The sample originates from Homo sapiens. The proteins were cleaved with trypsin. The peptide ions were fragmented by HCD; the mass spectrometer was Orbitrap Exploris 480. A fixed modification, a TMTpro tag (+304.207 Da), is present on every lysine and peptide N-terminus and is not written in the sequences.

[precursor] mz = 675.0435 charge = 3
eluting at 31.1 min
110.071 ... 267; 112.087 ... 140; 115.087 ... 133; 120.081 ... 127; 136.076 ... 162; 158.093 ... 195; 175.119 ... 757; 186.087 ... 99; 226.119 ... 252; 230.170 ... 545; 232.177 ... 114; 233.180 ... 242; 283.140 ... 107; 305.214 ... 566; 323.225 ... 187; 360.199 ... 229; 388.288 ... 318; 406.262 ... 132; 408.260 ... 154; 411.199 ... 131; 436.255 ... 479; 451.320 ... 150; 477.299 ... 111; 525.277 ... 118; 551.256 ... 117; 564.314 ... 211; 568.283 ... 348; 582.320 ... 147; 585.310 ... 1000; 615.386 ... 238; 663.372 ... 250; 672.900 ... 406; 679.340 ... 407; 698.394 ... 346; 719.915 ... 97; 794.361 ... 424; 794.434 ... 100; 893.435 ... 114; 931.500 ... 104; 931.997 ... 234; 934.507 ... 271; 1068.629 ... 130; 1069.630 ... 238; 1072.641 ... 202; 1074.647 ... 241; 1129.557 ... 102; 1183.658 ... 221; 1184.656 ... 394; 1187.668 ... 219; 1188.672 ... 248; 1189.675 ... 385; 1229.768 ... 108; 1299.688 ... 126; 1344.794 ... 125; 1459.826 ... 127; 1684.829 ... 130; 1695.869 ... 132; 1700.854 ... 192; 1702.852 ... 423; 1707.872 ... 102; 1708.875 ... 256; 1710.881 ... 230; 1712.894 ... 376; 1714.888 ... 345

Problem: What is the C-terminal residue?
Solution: The residue is arginine (R).

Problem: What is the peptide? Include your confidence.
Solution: MQN(+0.98)DVKLPQGQR
Reliability: high

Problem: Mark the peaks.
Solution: immonium R-NH3 (112.087) | y1-NH3 (158.093) | y1 (175.119) | internal-PQG (283.140) | intact tag (305.214) | y3 (360.199) | a1 (408.260) | internal-PQGQ (411.199) | b1 (436.255) | b2 (564.314) | y5-NH3 (568.283) | y5 (585.310) | y8 2+ (615.386) | b6 2+ (663.372) | y9 2+ (672.900) | b3 (679.340) | y6 (698.394) | b7 2+ (719.915) | b4 (794.361) | b5 (893.435) | y8 (1229.768) | y9 (1344.794) | y10 (1459.826)

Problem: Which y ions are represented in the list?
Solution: y1, y3, y5, y6, y8, y9 and y10.

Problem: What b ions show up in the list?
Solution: b1, b2, b3, b4, b5, b6 and b7.

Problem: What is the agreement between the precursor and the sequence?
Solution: The expected m/z is 675.0465, making the error -4.5 ppm.